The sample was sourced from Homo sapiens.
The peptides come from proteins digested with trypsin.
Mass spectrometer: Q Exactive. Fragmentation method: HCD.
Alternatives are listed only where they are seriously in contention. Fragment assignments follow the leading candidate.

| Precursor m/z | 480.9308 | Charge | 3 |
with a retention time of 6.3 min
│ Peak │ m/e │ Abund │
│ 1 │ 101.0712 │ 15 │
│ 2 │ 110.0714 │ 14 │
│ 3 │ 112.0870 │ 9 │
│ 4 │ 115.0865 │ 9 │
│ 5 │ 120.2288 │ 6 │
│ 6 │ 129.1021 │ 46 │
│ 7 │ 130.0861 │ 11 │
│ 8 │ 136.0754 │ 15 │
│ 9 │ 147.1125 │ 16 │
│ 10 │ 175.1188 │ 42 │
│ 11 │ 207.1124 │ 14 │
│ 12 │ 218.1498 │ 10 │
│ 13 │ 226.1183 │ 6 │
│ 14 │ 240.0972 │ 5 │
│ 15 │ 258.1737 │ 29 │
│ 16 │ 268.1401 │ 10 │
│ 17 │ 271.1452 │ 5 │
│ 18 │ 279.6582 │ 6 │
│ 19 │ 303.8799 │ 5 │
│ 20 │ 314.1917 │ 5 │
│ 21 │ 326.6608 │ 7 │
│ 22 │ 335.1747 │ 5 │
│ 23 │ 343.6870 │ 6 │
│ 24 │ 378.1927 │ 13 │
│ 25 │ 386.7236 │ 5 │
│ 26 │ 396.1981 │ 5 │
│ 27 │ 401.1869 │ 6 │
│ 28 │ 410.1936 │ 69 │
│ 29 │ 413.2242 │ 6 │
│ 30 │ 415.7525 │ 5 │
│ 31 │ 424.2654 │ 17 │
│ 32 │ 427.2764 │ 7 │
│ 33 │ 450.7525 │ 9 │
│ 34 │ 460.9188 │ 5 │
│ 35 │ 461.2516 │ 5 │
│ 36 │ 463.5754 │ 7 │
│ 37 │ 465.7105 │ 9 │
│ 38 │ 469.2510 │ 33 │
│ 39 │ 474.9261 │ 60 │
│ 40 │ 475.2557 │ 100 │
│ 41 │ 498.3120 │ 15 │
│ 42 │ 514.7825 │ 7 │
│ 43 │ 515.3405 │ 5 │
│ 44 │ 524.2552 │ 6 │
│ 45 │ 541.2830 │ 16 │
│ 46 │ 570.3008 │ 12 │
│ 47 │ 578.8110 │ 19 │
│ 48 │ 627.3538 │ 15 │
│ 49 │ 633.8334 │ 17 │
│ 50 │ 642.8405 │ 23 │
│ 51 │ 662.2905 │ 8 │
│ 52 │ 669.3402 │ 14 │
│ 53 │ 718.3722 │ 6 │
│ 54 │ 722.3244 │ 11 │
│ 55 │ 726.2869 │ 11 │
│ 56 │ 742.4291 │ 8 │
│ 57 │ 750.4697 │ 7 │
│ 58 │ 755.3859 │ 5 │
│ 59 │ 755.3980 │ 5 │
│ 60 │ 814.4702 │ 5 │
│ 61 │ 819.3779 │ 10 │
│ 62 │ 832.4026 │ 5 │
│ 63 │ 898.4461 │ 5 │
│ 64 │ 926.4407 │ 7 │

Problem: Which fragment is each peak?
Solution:
| m/z | ion |
|---|---|
| 475.26 | parent-NH3^3+ |
| 474.93 | parent-H2O^3+ |
| 175.12 | y1 |
| 258.17 | y4^2+ |
| 578.81 | y9^2+ |
| 633.83 | b10^2+ |
| 541.28 | b4 |
| 627.35 | y5-NH3 |
| 101.07 | a1 |
| 498.31 | y4-NH3 |
| 669.34 | b5 |
| 570.30 | y9-NH3^2+ |
| 268.14 | b2-NH3 |
| 112.09 | imm(R-NH3) |
| 450.75 | y7^2+ |
| 427.28 | y3-NH3 |
| 926.44 | b7 |
| 514.78 | y8^2+ |
| 326.66 | b5-NH3^2+ |
| 413.22 | b3 |
| 524.26 | b4-NH3 |
| 386.72 | y6^2+ |
| 335.17 | b5^2+ |
| 271.15 | b4^2+ |
| 515.34 | y4 |
| 314.19 | y2-NH3 |
| 396.20 | b3-NH3 |
| 898.45 | a7 |

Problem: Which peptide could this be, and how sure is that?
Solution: QRQQQQEALRR (near certain, 98%)

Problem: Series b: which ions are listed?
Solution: b3, b4, b5, b7 and b10.

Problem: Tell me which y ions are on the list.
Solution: y1, y4, y6, y7, y8 and y9.

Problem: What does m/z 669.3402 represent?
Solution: What appears at m/z 669.3402 is b5, namely the first 5 residues (QRQQQ), charge 1+.

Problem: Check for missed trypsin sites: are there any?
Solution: 2 skipped, after R2 and R10.